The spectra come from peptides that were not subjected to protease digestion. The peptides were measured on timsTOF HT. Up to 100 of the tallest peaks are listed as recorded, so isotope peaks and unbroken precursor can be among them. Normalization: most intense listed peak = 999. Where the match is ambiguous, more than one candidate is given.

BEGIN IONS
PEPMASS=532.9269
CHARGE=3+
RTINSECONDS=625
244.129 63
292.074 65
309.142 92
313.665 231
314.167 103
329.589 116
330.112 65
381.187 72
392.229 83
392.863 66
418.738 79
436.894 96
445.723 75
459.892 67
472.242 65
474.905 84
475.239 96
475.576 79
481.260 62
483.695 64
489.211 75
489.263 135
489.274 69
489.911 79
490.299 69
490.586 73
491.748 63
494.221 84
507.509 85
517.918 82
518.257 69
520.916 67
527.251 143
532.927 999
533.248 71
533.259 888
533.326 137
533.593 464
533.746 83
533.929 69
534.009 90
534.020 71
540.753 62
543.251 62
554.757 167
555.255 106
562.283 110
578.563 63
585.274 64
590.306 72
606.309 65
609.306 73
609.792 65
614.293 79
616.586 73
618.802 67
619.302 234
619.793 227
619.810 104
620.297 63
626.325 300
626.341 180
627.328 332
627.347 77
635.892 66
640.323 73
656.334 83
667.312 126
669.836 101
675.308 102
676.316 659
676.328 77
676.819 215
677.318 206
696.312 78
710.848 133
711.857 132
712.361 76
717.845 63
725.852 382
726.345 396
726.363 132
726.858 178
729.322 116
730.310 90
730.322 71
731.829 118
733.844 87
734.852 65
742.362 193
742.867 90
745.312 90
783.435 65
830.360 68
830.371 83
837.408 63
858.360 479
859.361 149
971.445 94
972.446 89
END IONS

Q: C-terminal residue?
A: Glutamine, symbol Q.

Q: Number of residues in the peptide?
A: The peptide is 14 residues long.

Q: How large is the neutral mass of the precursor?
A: 1595.759 Da, i.e. (m/z − 1.00728) × 3.

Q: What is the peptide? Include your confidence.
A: [+42.0106]-AASRDADEIHKDVQ
Confidence in the match: very high, 99%
Competing matches: none found

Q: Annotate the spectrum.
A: 489.263 -> y4+, 626.325 -> y5+, 313.665 -> y5++, 585.274 -> y10++, 742.362 -> y13++, 543.251 -> b5+, 614.293 -> b6+, 729.322 -> b7+, 858.360 -> b8+, 971.445 -> b9+, 554.757 -> b10++, 618.802 -> b11++, 676.316 -> b12++, 725.852 -> b13++, 472.242 -> y4-NH3+, 609.306 -> y5-NH3+, 733.844 -> y13-NH3++, 609.792 -> b11-H2O++, 667.312 -> b12-H2O++, 244.129 -> a3+, 830.360 -> a8+, 527.251 -> precursor-NH3+++, 532.927 -> precursor+++, 381.187 -> internal HKD, 314.167 -> y5++ 13C, 533.259 -> precursor+++ 13C, 533.593 -> precursor+++ 13C2, 533.929 -> precursor+++ 13C3, 555.255 -> b10++ 13C, 676.819 -> b12++ 13C, 677.318 -> b12++ 13C2, 730.322 -> b7+ 13C, 742.867 -> y13++ 13C, 859.361 -> b8+ 13C, 972.446 -> b9+ 13C

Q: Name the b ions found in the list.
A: b5, b6, b7, b8, b9, b10, b11, b12 and b13.

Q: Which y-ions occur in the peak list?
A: y4, y5, y10 and y13.